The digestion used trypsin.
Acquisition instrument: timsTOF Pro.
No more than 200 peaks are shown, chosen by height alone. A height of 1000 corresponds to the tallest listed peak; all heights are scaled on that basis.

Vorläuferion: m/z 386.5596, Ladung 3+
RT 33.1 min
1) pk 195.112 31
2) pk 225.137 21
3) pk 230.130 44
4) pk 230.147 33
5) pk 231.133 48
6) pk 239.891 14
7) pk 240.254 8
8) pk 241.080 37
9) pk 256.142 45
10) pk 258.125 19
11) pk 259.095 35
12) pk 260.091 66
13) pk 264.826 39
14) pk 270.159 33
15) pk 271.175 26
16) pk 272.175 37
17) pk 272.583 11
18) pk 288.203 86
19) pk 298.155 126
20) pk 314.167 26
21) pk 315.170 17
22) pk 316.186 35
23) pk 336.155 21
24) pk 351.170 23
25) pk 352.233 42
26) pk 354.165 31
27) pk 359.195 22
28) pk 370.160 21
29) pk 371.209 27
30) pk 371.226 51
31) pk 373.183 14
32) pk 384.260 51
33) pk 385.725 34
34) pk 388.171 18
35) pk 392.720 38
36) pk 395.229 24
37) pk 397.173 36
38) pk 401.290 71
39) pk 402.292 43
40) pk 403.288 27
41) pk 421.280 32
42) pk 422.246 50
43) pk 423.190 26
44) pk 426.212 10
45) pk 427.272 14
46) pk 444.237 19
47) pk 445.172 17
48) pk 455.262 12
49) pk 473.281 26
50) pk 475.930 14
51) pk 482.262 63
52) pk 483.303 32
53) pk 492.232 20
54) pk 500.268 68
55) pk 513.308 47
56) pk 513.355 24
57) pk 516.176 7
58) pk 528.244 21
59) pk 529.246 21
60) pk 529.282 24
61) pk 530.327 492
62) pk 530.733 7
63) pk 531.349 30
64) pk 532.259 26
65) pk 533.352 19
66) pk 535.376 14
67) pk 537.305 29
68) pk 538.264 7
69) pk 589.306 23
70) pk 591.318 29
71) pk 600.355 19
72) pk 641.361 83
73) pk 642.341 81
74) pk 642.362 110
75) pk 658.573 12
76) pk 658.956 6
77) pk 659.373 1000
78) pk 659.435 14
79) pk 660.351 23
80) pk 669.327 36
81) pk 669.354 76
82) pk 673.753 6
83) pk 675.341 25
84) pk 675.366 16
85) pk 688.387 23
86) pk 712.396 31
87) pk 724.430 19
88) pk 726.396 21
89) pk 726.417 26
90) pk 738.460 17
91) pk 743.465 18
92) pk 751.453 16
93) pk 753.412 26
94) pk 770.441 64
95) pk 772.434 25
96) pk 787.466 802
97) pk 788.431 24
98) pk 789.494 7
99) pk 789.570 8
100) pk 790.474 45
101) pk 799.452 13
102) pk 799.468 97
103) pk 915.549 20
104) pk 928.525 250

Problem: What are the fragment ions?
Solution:
* 288.203 = y(2)+ +LR
* 401.290 = y(3)+ +I
* 530.327 = y(4)+ +E
* 659.373 = y(5)+ +E
* 787.466 = y(6)+ +K
* 371.209 = b(3)+ +LAW
* 271.175 = y(2)-NH3+
* 384.260 = y(3)-NH3+
* 513.308 = y(4)-NH3+
* 641.361 = y(5)-H2O+
* 642.341 = y(5)-NH3+
* 770.441 = y(6)-NH3+
* 230.130 = internal AW-CO
* 258.125 = internal AW
* 500.268 = internal KEEI

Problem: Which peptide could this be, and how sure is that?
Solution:
1. LAWKEEILR, very high, 99%

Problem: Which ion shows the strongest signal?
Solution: The ion at m/z 659.373 is y(5)+, corresponding to the last 5 residues (EEILR), charge 1+.

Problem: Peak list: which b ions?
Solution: b3.

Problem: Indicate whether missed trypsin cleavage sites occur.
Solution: The sequence shows 1: after K4.

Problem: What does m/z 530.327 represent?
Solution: The ion observed at m/z 530.327 is y(4)+. It represents the last 4 residues (EILR), charge 1+.